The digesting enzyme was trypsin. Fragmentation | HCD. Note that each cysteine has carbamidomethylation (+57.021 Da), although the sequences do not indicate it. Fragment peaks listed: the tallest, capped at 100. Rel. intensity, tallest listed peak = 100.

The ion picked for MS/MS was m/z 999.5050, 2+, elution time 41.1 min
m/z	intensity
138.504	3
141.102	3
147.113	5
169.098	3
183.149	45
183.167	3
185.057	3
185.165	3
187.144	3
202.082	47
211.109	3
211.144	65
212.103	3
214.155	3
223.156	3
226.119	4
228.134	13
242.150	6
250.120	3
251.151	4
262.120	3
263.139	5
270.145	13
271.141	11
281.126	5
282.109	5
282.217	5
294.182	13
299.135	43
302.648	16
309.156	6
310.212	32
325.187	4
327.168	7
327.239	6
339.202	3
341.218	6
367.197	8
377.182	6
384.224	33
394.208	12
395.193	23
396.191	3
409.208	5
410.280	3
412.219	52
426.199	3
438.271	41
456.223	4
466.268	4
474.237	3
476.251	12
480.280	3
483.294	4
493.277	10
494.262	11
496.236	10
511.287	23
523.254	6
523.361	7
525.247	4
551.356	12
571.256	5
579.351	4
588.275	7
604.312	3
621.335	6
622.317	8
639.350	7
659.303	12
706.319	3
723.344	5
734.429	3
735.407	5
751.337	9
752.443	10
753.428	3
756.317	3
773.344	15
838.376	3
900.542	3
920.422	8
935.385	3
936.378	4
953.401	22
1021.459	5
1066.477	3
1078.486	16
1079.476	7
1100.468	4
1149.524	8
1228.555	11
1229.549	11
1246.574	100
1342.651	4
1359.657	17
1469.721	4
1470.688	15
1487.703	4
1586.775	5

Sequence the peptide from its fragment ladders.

The precursor ion (m/z 999.5050, charge 2+) has a neutral mass of 1996.995 Da.

y series, C-terminal residue first, counted from water plus a proton (19.018):
y1 147.113: +128.095 = K
y2 294.182: +147.069 = F
y3 409.208: +115.026 = D
y4 496.236: +87.028 = S
y5 659.303: +163.067 = Y
y6 773.344: +114.041 = N
y7 920.422: +147.078 = F
y8 1021.459: +101.037 = T
y9 1078.486: +57.027 = G
y10 1149.524: +71.038 = A
y11 1246.574: +97.050 = P
y12 1359.657: +113.083 = L/I
y13 1487.703: +128.046 = Q
y14 1586.775: +99.072 = V
MH+ exceeds the last y ion by 411.23, corresponding to an unresolved gap

b series from the N-terminal end, starting value H+ (1.007):
b2 202.082: +201.075 = a gap that fits N + S (order open)
b3 299.135: +97.053 = P
b4 412.219: +113.084 = L/I
b5 511.287: +99.068 = V
b6 639.350: +128.063 = Q

Sequence with mass gaps: [gap 201.075]PLVQLPAGTFNYSDFK. Each L may be isoleucine.

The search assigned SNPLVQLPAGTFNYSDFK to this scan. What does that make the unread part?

Gap 201.075 -> SN (201.075)
The whole peptide comes to 1996.989 Da, against 1996.995 measured.

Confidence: confident
Marked peaks: 141.102 -> int. PA-CO, 147.113 -> y1, 169.098 -> int. PA, 183.149 -> int. PL-CO, 185.057 -> b2-NH3, 202.082 -> b2, 211.144 -> int. PL, 212.103 -> int. NP, 214.155 -> int. QL-CO, 226.119 -> int. PAG, 228.134 -> int. VQ, 242.150 -> int. QL, 262.120 -> int. FN, 271.141 -> a3, 281.126 -> b3-H2O, 282.109 -> b3-NH3, 294.182 -> y2, 299.135 -> b3, 310.212 -> int. PLV, 325.187 -> int. NPL, 327.168 -> int. PAGT, 339.202 -> int. QLP, 341.218 -> int. LVQ, 377.182 -> int. AGTF, 384.224 -> a4, 394.208 -> b4-H2O, 395.193 -> b4-NH3, 409.208 -> y3, 412.219 -> b4, 438.271 -> int. PLVQ, 474.237 -> int. PAGTF, 483.294 -> a5, 493.277 -> b5-H2O, 494.262 -> b5-NH3, 496.236 -> y4, 511.287 -> b5, 551.356 -> int. PLVQL, 588.275 -> int. PAGTFN, 621.335 -> b6-H2O, 622.317 -> b6-NH3, 639.350 -> b6, 659.303 -> y5, 734.429 -> b7-H2O, 735.407 -> b7-NH3, 756.317 -> y6-NH3, 773.344 -> y6, 920.422 -> y7, 1021.459 -> y8, 1078.486 -> y9, 1149.524 -> y10, 1228.555 -> y11-H2O, 1229.549 -> y11-NH3, 1246.574 -> y11, 1342.651 -> y12-NH3, 1359.657 -> y12, 1469.721 -> y13-H2O, 1470.688 -> y13-NH3, 1487.703 -> y13, 1586.775 -> y14